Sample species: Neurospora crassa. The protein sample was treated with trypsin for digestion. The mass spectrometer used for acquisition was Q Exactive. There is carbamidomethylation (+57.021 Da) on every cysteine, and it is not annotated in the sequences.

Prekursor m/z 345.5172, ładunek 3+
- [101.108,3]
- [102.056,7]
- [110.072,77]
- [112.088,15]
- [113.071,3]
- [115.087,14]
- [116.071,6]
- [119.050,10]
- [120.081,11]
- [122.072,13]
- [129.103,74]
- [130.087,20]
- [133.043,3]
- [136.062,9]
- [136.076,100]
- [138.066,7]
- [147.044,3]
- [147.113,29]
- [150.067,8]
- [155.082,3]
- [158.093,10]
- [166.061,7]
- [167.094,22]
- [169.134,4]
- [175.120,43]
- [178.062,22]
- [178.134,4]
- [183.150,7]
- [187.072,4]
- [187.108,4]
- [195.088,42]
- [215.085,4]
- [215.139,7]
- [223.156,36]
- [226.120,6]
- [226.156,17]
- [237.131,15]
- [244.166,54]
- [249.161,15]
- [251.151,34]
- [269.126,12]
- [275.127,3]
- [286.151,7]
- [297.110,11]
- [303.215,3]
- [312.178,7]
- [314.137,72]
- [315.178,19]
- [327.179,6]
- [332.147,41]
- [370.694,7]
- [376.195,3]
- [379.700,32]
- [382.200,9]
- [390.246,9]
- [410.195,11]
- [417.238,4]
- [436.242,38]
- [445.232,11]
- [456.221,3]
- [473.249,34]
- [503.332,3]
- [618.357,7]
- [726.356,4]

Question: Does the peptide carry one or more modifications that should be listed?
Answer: No modifications to list.

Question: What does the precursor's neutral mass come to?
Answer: A neutral mass of 1033.530 Da follows from (m/z − 1.00728) × 3.

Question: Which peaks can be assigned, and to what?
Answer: 175.120 y1 +R; 376.195 y4 +GGS; 473.249 y5 +P; 237.131 y5++; 315.178 y6++ +R; 379.700 y7++ +E; 436.242 y8++ +I; 158.093 y1-NH3; 456.221 y5-NH3; 370.694 y7-H2O++; 249.161 a2; 102.056 Imm-E; 112.088 Imm-R-NH3; 136.076 Imm-Y

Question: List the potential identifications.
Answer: YIERPGGSR
Probability correct: 99%

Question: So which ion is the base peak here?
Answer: m/z 136.076, ion Imm-Y, the immonium ion of tyrosine.